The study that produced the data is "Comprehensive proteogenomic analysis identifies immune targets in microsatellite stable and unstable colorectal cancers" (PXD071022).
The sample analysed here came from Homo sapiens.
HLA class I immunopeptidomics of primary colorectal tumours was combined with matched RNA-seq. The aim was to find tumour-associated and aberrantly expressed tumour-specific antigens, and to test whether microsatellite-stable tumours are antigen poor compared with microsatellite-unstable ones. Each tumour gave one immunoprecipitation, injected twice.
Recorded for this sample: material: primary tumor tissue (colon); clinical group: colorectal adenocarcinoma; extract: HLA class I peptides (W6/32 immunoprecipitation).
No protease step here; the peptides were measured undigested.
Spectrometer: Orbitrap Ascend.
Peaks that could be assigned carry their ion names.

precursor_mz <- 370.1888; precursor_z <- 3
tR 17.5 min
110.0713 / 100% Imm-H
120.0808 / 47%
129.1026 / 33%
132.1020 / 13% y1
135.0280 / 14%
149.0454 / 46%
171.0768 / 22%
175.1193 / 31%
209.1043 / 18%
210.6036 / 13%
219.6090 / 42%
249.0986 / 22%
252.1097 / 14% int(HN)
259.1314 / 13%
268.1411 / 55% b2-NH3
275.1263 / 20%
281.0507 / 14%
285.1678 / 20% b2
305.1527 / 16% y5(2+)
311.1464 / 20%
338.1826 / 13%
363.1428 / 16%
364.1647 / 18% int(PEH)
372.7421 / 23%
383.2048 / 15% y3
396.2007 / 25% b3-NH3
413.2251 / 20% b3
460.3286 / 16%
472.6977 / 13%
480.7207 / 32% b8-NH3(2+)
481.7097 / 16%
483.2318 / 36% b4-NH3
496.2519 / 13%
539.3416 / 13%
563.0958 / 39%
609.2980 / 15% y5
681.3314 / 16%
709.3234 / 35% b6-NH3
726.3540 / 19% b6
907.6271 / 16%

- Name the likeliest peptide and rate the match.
  QRQSPEHNL
How sure: 99%

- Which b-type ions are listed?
  b2, b3 and b6.